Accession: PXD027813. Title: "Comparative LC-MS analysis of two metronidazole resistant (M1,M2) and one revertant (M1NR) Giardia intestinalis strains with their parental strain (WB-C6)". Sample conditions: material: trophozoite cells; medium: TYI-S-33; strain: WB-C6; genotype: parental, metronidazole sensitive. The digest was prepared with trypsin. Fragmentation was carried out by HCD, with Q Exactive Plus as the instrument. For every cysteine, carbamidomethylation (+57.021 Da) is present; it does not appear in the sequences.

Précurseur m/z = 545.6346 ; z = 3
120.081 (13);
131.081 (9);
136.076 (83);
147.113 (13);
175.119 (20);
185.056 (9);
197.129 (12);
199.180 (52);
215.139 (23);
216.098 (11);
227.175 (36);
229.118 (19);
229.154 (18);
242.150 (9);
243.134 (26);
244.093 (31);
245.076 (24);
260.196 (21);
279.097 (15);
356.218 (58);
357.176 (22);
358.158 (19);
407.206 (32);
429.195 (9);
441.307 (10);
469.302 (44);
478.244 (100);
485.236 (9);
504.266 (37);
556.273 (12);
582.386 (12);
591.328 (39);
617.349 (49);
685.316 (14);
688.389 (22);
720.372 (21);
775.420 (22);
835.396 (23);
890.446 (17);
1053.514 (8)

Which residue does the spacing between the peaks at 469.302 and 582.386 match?
With a residue mass of 113.084, leucine or isoleucine (L/I) matches the gap of 113.084.

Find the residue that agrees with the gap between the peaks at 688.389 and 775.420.
Difference 87.031, in line with serine (S) (residue mass 87.032).

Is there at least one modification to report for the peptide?
No modifications to list.

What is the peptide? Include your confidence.
LIEIIYDSAIDEIK
P(correct): 99%

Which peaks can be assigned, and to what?
136.076: immonium Y | 147.113: y1 | 199.180: a2 | 215.139: int IE-CO | 227.175: b2 | 229.118: int ID | 243.134: int IE | 245.076: int DE | 260.196: y2 | 279.097: int YD | 356.218: b3 | 358.158: int IDE | 429.195: int AIDE | 441.307: a4 | 469.302: b4 | 504.266: y4 | 582.386: b5 | 617.349: y5 | 688.389: y6 | 775.420: y7 | 890.446: y8 | 1053.514: y9

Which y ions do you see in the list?
y1, y2, y4, y5, y6, y7, y8 and y9.